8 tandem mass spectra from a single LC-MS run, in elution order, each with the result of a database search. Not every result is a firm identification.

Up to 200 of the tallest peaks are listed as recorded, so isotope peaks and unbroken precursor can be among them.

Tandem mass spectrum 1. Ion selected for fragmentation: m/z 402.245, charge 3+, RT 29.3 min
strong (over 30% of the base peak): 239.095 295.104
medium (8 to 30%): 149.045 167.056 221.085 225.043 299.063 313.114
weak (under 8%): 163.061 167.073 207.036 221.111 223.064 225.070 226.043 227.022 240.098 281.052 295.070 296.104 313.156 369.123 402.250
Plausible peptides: no confident match
Neutral mass: 1203.713 Da

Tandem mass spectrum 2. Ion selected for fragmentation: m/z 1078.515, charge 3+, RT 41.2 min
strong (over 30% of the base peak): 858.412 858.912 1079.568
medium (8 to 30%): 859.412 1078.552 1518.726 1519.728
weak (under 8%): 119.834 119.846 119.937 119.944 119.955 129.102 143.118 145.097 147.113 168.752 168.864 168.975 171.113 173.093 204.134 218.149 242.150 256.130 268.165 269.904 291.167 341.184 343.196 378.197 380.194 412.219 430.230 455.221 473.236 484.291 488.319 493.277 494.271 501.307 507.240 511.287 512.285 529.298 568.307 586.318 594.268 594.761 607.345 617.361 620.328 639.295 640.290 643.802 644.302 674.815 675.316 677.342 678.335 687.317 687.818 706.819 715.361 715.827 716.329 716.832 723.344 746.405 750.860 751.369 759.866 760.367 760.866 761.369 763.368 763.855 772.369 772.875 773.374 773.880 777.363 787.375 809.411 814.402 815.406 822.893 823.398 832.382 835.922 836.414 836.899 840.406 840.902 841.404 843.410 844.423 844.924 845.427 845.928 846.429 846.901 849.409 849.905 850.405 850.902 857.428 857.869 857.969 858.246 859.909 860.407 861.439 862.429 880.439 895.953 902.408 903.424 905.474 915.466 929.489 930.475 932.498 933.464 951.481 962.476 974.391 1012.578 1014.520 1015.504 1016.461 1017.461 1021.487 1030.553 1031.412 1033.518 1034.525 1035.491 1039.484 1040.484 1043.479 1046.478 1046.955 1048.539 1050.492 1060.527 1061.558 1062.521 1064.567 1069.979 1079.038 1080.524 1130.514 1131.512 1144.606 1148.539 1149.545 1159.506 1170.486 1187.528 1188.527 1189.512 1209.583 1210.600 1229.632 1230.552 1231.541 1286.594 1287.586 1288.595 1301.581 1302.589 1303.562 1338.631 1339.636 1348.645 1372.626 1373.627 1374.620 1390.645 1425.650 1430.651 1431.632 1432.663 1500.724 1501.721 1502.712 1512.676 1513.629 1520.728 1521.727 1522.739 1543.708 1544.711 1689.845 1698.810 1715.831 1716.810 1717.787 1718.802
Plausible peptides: unknown
Neutral mass: 3232.523 Da

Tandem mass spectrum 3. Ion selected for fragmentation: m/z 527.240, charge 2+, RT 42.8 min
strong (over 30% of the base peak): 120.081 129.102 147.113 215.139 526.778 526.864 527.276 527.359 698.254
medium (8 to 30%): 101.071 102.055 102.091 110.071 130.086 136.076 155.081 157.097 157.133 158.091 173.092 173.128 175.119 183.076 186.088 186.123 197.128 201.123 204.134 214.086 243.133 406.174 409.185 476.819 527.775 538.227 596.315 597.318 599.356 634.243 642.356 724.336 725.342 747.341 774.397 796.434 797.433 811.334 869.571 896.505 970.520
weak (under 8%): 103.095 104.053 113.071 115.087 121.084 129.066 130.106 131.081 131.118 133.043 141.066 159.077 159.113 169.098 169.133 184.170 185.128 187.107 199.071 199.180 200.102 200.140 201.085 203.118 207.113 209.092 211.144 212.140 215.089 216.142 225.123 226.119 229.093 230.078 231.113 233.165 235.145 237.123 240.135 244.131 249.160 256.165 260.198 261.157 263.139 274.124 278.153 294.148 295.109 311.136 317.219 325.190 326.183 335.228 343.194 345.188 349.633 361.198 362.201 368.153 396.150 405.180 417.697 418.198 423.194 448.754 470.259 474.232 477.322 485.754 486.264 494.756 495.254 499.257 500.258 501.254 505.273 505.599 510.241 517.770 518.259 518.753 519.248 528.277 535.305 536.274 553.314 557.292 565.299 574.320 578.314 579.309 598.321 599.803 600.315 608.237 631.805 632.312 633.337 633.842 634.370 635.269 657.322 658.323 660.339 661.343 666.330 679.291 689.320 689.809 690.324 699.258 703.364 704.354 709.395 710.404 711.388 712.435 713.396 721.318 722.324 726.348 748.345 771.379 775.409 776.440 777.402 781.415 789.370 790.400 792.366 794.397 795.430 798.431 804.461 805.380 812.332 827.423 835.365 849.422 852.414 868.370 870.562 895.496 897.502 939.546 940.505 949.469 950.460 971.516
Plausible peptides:
1. EILC(+57.02)ESM(+15.99)R | 70%
Neutral mass: 1052.465 Da
Ion assignments:
- y(1)+, 175.119
- y(3)+, 409.185
- y(4)+, 538.227
- y(5)+, 698.254
- y(5)++, 349.633
- y(6)+, 811.334
- y(6)++, 406.174
- b(2)+, 243.133
- y(1)-NH3+, 158.091
- y(3)-CH4SO+, 345.188
- y(4)-CH4SO+, 474.232
- y(6)-CH4SO+, 747.341
- b(2)-H2O+, 225.123
- a(1)+, 102.055
- a(2)+, 215.139
- immonium M, 104.053
- immonium C(cam), 133.043
- a(2)+ iso1, 216.142
- y(5)+ iso1, 699.258
- y(6)-CH4SO+ iso1, 748.345
- y(6)+ iso1, 812.332
Another precursor seems to contribute: GVVSLPHGTGK [z=2] - y(1)+ 147.113, b(2)+ 157.097, y(2)+ 204.134, b(3)+ 256.165, b(4)+ 343.194, y(4)+ 362.201, y(5)+ 499.257, y(6)+ 596.315, y(7)+ 709.395, y(8)+ 796.434, y(9)+ 895.496

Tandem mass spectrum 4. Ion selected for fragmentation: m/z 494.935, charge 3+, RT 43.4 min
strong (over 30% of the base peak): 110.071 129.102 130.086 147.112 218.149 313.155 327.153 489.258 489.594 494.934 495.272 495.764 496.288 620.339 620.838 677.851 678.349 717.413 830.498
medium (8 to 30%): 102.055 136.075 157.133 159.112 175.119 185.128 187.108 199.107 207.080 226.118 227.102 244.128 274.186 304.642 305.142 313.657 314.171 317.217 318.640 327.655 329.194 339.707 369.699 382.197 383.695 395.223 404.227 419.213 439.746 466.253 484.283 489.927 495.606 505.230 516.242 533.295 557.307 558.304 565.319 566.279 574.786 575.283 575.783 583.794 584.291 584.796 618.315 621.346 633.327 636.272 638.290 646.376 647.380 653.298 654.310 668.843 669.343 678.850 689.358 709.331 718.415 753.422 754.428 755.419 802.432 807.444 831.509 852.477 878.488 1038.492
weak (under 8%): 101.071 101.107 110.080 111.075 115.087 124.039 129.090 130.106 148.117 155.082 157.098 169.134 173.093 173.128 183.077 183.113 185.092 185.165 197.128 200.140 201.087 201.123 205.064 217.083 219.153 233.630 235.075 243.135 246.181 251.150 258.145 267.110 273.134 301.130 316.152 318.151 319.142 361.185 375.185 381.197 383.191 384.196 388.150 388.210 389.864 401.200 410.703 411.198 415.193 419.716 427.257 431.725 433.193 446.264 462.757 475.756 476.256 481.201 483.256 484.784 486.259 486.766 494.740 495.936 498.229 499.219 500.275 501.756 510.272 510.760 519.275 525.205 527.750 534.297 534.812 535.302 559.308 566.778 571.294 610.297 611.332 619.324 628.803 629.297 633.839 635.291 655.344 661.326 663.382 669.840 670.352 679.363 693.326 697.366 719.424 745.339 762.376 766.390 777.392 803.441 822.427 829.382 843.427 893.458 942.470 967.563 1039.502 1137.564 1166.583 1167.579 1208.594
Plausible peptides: unknown
Neutral mass: 1481.783 Da

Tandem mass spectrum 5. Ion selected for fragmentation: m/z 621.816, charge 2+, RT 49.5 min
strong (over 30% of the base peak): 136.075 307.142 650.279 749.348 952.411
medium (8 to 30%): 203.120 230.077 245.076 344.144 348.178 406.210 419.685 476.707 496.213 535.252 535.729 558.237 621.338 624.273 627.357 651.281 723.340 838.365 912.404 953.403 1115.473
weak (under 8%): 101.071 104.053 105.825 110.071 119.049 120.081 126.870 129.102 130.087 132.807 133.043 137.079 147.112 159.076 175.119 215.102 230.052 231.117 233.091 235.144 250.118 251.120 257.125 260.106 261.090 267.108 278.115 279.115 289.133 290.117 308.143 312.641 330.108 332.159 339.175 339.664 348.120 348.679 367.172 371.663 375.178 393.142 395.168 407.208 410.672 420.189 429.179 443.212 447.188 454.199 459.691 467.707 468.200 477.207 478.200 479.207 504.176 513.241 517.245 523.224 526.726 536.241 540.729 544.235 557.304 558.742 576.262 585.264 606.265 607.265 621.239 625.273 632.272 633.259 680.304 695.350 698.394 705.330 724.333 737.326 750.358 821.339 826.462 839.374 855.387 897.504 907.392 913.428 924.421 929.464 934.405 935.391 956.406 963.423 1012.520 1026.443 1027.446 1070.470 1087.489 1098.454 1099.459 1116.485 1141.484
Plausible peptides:
1. MVDAQAPGLANR | 45%
Neutral mass: 1241.617 Da
Ion assignments:
- y(1)+, 175.119
- y(6)+, 627.357
- y(7)+, 698.394
- y(8)+, 826.462
- y(9)+, 897.504
- y(10)+, 1012.520
- b(2)+, 231.117
- a(2)+, 203.120
- immonium Q, 101.071
- immonium M, 104.053
Another precursor seems to contribute: TGAHEQVDNYVDEVC(+57.02)K [z=3] - y(1)+ 147.112, b(2)+ 159.076, y(2)+ 307.142, b(4)+ 367.172, b(6)+ 624.273, b(7)+ 723.340, y(6)+ 749.348, b(9)+ 952.411, b(10)+ 1115.473, y(9)+ 1141.484

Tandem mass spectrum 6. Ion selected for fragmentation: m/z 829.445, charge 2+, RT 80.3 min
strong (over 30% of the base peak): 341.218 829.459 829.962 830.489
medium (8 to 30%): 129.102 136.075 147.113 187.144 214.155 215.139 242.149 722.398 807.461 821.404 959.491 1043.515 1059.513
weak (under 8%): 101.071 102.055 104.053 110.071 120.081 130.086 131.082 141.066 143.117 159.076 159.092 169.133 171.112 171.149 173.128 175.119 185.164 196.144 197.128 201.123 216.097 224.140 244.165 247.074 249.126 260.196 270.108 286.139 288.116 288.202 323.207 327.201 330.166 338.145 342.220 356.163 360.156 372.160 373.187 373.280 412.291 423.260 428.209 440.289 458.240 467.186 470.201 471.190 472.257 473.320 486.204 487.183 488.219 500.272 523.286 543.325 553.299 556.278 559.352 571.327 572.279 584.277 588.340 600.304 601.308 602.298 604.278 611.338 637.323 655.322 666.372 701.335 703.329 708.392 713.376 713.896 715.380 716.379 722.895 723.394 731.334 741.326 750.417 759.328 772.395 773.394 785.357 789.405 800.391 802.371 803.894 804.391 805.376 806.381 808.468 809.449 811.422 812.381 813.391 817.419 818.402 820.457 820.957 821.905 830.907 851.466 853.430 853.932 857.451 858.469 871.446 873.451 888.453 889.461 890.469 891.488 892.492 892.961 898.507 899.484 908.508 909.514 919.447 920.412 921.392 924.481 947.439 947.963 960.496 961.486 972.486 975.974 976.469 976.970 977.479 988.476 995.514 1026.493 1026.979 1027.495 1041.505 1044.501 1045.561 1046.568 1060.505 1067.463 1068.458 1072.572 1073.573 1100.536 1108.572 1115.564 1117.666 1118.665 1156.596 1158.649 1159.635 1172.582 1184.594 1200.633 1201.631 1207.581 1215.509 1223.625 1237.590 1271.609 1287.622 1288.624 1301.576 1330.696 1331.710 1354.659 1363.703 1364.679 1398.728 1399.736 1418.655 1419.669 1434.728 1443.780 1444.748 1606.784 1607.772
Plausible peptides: unassigned
Neutral mass: 1656.875 Da
Some peaks fit a peptide that may have been co-isolated: QLMDIADTGNIM(+15.99)PPK [z=2] - y(1)+ 147.113, b(2)+ 242.149, y(2)+ 244.165, y(3)+ 341.218, b(3)+ 373.187, b(4)+ 488.219, y(6)+ 715.380, y(8)+ 873.451, y(9)+ 988.476, y(10)+ 1059.513, y(12)+ 1287.622

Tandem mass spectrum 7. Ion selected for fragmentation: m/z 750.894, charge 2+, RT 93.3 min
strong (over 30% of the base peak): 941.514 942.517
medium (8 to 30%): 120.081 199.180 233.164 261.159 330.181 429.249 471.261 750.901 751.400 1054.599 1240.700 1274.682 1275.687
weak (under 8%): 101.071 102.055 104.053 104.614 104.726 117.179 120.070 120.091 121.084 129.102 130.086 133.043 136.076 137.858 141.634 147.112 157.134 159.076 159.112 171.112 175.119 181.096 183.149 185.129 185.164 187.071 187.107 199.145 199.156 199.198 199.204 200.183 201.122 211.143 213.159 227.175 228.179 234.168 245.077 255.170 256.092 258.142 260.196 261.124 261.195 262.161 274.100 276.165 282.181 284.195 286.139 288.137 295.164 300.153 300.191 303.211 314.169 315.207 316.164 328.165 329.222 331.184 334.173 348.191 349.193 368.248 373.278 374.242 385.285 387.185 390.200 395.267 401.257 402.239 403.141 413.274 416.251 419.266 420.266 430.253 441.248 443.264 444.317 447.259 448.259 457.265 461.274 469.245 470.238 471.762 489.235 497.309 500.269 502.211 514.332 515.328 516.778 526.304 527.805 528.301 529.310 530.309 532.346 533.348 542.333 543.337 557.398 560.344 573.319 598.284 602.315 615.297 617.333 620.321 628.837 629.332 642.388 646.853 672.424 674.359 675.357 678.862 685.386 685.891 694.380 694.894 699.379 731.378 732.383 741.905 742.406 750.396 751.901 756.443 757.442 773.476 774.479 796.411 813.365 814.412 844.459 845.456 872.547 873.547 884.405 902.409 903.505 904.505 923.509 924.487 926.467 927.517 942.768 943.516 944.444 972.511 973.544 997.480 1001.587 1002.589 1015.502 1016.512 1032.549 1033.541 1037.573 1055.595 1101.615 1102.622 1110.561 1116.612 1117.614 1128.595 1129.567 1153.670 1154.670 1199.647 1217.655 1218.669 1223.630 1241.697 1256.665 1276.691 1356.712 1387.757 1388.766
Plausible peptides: not identified
Neutral mass: 1499.773 Da
Some peaks fit a peptide that may have been co-isolated: IIGTDEVTDLALIK [z=2] - y(1)+ 147.112, b(2)+ 227.175, y(2)+ 260.196, b(3)+ 284.195, y(3)+ 373.278, y(4)+ 444.317, b(5)+ 500.269, y(5)+ 557.398, y(6)+ 672.424, y(7)+ 773.476, y(8)+ 872.547, y(9)+ 1001.587, y(10)+ 1116.612, y(11)+ 1217.655, y(12)+ 1274.682

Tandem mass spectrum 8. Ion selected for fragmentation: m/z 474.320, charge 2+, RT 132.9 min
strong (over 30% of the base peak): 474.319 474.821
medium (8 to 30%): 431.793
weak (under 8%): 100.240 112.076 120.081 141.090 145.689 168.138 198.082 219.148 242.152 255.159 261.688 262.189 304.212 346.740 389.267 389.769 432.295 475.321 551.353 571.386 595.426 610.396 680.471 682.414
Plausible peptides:
1. LILGKYLK | 40%
Neutral mass: 946.625 Da
Ion assignments:
- y(4)+, 551.353
- parent++, 474.319
- parent++ iso1, 474.821
- parent++ iso2, 475.321

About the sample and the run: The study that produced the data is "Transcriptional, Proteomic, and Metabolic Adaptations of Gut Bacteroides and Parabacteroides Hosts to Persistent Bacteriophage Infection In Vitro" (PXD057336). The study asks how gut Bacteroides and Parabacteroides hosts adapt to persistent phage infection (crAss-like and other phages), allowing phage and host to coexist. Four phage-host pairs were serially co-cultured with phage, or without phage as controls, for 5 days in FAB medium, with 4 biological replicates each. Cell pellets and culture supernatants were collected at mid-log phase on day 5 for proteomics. Peptides were generated by digestion with trypsin. Tandem mass spectra were obtained on Orbitrap Exploris 480 by means of HCD fragmentation.